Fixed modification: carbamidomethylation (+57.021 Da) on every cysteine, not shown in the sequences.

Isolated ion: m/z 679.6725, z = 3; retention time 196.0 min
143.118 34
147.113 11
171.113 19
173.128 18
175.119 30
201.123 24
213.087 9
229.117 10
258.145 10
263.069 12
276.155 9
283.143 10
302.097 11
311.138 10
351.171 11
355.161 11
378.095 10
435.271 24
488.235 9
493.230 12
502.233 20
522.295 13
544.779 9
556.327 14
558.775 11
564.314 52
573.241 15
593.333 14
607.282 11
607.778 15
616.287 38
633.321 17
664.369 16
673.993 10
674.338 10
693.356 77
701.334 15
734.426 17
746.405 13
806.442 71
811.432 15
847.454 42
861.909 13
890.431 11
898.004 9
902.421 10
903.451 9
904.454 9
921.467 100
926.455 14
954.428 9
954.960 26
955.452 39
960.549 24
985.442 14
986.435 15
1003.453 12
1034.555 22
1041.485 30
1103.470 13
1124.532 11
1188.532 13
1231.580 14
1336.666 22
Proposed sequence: KWDRN[+0.9840]GSGTLDLEEFLR (0.99)
Calculated monoisotopic mass: 2035.9963 Da
Intensity explained: 57%
Cleavages seen: 11 of 16
Taxon: Homo sapiens
Neutral mass: 2035.996 Da
Order not fixed by the main ion series: D3-N5, G6-G8, F15-L16
Assigned peaks: 921.467 [y7] | 693.356 [y5] | 806.442 [y6] | 564.314 [y4] | 616.287 [b11++] | 175.119 [y1] | 954.960 [y16++] | 435.271 [y3] | 201.123 [int LD-CO] | 1034.555 [y8] | 1336.666 [y12] | 502.233 [b9++] | 607.778 [b11-NH3++] | 573.241 [int WDRN[+0.9840]] | 986.435 [b9-NH3] | 701.334 [b5] | 1231.580 [b11] | 985.442 [b9-H2O] | 861.909 [y15++] | 1003.453 [b9] | 493.230 [b9-H2O++] | 351.171 [b5++] | 558.775 [b10++] | 607.282 [b11-H2O++] | 229.117 [int LD] | 902.421 [b8] | 673.993 [precursor-NH3+++] | 904.454 [y7-NH3] | 903.451 [y7-H2O]

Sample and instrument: The sample originates from Homo sapiens. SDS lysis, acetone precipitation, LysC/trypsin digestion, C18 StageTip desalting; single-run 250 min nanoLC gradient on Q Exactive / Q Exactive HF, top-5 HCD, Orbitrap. Sample conditions: material: high-grade serous ovarian tumour tissue; clinical group: high-grade serous ovarian cancer. Proteins were digested with trypsin. Fragmentation technique: HCD.